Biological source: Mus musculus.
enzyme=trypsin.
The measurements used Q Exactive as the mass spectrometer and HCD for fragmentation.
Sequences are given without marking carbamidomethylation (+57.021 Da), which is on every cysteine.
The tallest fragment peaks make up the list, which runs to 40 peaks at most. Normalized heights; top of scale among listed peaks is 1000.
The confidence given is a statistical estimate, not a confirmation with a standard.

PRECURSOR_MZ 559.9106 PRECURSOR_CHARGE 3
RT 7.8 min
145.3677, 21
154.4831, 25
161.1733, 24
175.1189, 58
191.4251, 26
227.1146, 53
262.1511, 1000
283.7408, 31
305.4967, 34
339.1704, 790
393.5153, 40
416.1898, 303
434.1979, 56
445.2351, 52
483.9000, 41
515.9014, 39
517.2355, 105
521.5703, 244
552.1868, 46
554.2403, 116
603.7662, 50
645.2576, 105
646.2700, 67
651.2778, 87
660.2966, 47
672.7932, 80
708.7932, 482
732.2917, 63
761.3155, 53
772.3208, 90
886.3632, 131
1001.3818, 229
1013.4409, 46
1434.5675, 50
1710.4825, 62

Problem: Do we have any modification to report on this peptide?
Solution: No reportable modification.

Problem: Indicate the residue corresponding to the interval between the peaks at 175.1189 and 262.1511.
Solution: The peaks are 87.0322 apart, matching serine (S) with residue mass 87.0320.

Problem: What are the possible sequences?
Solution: {"DGGSRGDSPGDSRGDSR": "near certain, 99%"}

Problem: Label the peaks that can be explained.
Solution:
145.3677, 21 [?]
154.4831, 25 [?]
161.1733, 24 [?]
175.1189, 58 [y1]
191.4251, 26 [?]
227.1146, 53 [?]
262.1511, 1000 [y2]
283.7408, 31 [?]
305.4967, 34 [?]
339.1704, 790 [y6^2]
393.5153, 40 [?]
416.1898, 303 [y4-18]
434.1979, 56 [y4]
445.2351, 52 [?]
483.9000, 41 [?]
515.9014, 39 [?]
517.2355, 105 [y10^2]
521.5703, 244 [y16^3]
552.1868, 46 [?]
554.2403, 116 [prec-17^3]
603.7662, 50 [?]
645.2576, 105 [b7]
646.2700, 67 [?]
651.2778, 87 [b14^2]
660.2966, 47 [?]
672.7932, 80 [y13-17^2]
708.7932, 482 [b15^2]
732.2917, 63 [b8]
761.3155, 53 [?]
772.3208, 90 [?]
886.3632, 131 [b10]
1001.3818, 229 [b11]
1013.4409, 46 [?]
1434.5675, 50 [?]
1710.4825, 62 [?]